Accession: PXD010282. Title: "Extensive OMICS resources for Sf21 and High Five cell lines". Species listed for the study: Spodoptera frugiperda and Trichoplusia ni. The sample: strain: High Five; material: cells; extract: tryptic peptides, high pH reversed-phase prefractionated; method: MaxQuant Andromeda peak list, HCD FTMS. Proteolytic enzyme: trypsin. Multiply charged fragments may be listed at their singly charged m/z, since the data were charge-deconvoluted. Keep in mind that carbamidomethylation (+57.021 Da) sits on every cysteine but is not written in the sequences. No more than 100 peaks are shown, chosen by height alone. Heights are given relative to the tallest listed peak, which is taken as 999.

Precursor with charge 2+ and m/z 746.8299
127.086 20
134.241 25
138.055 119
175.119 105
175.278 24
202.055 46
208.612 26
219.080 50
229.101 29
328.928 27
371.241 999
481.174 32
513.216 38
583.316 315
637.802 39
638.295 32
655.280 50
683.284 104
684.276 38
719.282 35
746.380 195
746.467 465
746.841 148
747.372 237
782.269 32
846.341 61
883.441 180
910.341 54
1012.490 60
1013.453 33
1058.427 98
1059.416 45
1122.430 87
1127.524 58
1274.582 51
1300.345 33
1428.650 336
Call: AM(ox)FDEHYPDPVR [0.99]
Modifications: oxidation on M2
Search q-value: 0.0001
Order not shown by the fragments: A1-M2, H6-Y7, P8-D9, P10-V11
Annotated peaks:
175.119,y1 +R
371.241,y3 +PV
583.316,y5 +PD
883.441,y7 +HY
1012.490,y8 +E
1127.524,y9 +D
1274.582,y10 +F
637.802,y10 2+
219.080,b2 +AM(ox)
481.174,b4 +FD
910.341,b7 +EHY
1122.430,b9 +PD
683.284,b6-CH4SO
846.341,b7-CH4SO
1058.427,b9-CH4SO